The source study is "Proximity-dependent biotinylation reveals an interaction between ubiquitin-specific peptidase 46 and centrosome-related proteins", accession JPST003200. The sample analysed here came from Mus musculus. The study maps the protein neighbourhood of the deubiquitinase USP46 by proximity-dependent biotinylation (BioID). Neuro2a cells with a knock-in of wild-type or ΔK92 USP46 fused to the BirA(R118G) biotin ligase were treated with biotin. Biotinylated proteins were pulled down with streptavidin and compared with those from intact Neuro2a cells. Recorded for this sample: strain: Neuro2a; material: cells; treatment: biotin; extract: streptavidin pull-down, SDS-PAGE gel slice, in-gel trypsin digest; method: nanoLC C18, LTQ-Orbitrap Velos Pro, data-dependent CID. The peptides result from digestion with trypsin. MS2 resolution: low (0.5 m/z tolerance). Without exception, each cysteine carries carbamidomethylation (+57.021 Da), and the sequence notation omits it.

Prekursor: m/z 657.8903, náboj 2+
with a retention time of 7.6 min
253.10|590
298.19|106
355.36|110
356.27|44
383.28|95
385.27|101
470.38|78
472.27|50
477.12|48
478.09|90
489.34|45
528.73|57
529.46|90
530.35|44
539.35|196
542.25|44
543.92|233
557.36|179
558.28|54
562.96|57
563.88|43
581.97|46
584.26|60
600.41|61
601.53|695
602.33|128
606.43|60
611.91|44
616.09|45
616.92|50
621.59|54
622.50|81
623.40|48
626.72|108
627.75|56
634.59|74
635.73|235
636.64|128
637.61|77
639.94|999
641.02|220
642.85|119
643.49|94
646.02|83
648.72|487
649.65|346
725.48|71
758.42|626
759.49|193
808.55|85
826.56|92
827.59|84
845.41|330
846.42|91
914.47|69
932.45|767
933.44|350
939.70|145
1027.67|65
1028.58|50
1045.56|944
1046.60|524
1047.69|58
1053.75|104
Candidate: IRTVHVHPLSR
Match probability: 0.50
Next best: nothing close
Fragment annotation:
ion	m/z
y9	1045.56
y10^2+	601.53
b2-NH3	253.10
y9 isotope	1046.60
precursor-H2O^2+	648.72
y7	845.41
b9	1053.75
b7-NH3	826.56
y7 isotope	846.42
b4	470.38
y9-H2O	1027.67
y4	472.27